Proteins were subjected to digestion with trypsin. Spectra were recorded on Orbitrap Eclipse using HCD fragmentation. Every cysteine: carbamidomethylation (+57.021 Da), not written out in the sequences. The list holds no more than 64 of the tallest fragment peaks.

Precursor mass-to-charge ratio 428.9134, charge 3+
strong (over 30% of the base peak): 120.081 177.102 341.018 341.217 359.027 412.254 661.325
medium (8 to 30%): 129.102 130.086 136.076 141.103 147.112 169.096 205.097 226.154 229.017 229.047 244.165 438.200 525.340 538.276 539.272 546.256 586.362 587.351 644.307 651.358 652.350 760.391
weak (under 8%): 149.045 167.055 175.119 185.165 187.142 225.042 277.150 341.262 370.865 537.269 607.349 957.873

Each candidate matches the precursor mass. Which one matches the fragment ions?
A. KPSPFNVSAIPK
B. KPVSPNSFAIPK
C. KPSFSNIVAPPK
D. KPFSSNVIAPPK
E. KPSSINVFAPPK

D, sequence KPFSSNVIAPPK. b and y ions matched: 3 for A, 4 for B, 6 for C, 8 for D and 5 for E.

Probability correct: 99%
Interpreted peaks: 341.217 -> y3; 120.081 -> imm(F); 661.325 -> b6; 412.254 -> y4; 760.391 -> b7; 244.165 -> y2; 129.102 -> y1-18; 147.112 -> y1; 644.307 -> b6-17; 226.154 -> b2; 169.096 -> internal AP; 525.340 -> y5; 141.103 -> internal AP-28; 130.086 -> y1-17